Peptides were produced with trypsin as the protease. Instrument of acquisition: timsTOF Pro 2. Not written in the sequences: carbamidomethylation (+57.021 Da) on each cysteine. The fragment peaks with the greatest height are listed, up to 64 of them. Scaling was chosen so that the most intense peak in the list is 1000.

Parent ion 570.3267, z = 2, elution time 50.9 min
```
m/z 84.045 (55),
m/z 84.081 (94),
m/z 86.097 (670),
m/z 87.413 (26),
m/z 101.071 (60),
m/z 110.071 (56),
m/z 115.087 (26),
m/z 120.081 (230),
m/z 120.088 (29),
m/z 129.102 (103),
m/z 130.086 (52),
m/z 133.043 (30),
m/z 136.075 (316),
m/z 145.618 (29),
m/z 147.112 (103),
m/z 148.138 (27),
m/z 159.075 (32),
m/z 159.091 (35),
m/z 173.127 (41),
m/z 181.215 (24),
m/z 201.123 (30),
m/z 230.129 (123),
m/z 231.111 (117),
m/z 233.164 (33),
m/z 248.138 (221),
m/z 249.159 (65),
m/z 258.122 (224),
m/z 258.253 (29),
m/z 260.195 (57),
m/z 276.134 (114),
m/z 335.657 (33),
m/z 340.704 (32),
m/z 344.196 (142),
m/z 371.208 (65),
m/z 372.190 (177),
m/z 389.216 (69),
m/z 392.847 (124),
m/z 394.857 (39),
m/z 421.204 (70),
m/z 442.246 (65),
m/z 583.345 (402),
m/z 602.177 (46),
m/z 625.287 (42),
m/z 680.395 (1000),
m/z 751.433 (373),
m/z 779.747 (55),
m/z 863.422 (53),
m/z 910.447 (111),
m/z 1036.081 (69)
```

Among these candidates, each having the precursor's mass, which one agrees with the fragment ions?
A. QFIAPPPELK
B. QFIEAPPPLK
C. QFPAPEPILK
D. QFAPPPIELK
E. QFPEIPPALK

The peptide is QFIAPPPELK (A). Compare the matched b and y ions: 8 for A, 5 for B, 3 for C, 3 for D and 3 for E.

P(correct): 0.99
Peak labels: 84.045: E-H2O immonium; 84.081: K-NH3 immonium; 86.097: L/I immonium; 101.071: a1; 120.081: F immonium; 129.102: y1-H2O; 130.086: y1-NH3; 147.112: y1; 248.138: a2; 258.122: b2-H2O; 260.195: y2; 276.134: b2; 340.704: y6^2+; 371.208: b3-H2O; 372.190: b3-NH3; 389.216: b3; 421.204: int. PPPE; 442.246: b4-H2O; 583.345: y5; 680.395: y6; 751.433: y7; 863.422: b8-NH3